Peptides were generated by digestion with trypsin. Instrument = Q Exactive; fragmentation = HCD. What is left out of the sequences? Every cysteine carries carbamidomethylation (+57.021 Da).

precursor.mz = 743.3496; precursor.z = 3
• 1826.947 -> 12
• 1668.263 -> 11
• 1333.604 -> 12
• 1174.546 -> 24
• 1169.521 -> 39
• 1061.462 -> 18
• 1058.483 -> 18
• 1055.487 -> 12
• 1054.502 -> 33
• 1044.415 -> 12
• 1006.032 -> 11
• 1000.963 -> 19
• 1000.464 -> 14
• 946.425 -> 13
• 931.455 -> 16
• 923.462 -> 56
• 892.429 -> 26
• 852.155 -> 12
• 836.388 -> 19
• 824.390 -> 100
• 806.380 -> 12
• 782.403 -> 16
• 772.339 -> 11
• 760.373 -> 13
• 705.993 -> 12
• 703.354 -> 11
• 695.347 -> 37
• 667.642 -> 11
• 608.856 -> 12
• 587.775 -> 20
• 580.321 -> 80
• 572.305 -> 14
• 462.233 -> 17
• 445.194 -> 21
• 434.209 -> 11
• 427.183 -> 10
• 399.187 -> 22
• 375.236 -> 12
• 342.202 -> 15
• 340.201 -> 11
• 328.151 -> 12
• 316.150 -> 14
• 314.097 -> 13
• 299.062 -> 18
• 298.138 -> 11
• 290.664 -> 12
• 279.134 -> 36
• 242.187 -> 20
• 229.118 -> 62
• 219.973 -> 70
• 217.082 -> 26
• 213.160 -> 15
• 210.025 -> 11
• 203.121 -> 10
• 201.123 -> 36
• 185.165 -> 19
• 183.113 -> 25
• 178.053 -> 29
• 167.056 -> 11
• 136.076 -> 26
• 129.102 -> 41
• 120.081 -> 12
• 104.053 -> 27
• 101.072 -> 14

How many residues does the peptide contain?
18 residues in total.

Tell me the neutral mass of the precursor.
By the relation M = (m/z − 1.00728) × 3, M is 2227.027 Da.

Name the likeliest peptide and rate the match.
- LDSELKNMQDMVEDYRNK [almost certain, 99%]

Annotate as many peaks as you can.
{"immonium Q": 101.07, "immonium M": 104.05, "y1-H2O": 129.10, "immonium Y": 136.08, "a2": 201.12, "int SE": 217.08, "b2": 229.12, "int LK": 242.19, "y4++": 290.66, "b3-H2O": 298.14, "b3": 316.15, "b4-H2O": 427.18, "b4": 445.19, "y7++": 462.23, "y4": 580.32, "b10++": 587.78, "y5": 695.35, "b7-H2O": 782.40, "y6-H2O": 806.38, "y6": 824.39, "y14++": 892.43, "y7": 923.46, "b8": 931.46, "y16++": 1000.46, "y16++ iso1": 1000.96, "y8": 1054.50, "y9": 1169.52, "b10": 1174.55}